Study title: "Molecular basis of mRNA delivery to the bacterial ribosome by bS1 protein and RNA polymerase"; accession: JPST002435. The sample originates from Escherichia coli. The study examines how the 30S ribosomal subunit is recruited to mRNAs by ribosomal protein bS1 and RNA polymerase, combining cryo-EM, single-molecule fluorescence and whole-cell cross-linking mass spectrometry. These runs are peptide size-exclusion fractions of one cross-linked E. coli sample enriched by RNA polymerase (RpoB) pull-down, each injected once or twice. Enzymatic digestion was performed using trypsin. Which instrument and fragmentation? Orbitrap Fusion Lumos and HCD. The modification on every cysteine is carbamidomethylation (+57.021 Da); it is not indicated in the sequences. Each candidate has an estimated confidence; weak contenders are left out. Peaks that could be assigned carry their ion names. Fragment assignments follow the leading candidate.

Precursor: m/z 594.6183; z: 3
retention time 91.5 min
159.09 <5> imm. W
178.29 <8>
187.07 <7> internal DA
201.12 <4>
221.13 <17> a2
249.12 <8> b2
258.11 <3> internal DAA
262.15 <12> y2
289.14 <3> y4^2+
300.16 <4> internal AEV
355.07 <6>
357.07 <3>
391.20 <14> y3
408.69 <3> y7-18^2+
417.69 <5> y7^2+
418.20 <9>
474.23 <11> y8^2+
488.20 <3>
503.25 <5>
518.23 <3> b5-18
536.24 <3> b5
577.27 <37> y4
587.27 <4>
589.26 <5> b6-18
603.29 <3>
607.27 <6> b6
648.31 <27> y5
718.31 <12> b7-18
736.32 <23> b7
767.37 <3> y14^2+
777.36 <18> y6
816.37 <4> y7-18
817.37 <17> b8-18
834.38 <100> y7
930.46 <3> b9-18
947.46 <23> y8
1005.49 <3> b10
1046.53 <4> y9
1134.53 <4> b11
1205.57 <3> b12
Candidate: TFTDAAEVIGEAWESR
Posterior probability: 0.99
Mass error: +3.5 ppm
Explained intensity: 90%
Backbone bonds with an ion: 11 of 15
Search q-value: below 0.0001
From protein: Methionine--tRNA ligase (metG, Q8X7E7)
Neutral mass: 1780.833 Da